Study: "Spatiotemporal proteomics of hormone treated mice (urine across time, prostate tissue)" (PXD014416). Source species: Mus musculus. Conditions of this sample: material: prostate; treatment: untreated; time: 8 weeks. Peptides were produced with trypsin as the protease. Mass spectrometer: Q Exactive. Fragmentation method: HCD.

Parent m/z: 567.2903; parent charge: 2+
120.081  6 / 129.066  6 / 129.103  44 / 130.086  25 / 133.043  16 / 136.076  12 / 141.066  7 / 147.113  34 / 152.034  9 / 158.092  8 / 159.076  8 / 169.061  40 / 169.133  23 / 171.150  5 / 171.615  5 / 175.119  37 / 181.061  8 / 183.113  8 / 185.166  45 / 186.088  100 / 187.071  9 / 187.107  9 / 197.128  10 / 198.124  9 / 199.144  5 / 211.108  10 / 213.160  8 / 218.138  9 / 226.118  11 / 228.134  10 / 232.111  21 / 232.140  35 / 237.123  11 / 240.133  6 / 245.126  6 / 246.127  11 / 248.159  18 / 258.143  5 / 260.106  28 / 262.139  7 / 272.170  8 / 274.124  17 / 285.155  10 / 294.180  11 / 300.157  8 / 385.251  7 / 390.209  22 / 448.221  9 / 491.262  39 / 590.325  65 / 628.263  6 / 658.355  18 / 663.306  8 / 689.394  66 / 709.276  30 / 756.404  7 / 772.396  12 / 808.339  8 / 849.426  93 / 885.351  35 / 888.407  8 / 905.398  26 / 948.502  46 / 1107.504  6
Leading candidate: GQVC[Carbamidomethyl]VVTGASR, probability 0.99
Calculated mass: 1132.5659 Da
Mass error: +0.1 ppm
Intensity explained: 53%
Bond coverage: 7 of 10
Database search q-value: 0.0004
Species: Mus musculus
Precursor neutral mass: 1132.566 Da
Order taken from the database: G1-Q2, G8-S10
Peak assignments:
mz,ion
175.119,y(1) +R
390.209,y(4) +GAS
491.262,y(5) +T
590.325,y(6) +V
689.394,y(7) +V
849.426,y(8) +C[Carbamidomethyl]
948.502,y(9) +V
186.088,b(2) +GQ
285.155,b(3) +V
245.126,y(2)-NH3
237.123,y(5)-H2O²⁺
169.061,b(2)-NH3
158.092,a(2)
129.066,int(GA)
141.066,int(TG-H2O)
159.076,int(TG)
171.150,int(VV-CO)
199.144,int(VV)
228.134,int(QV)
232.111,int(VC[Carbamidomethyl]-CO)
240.133,int(VTG-H2O)
258.143,int(VTG)
260.106,int(VC[Carbamidomethyl])
133.043,imm(C(cam))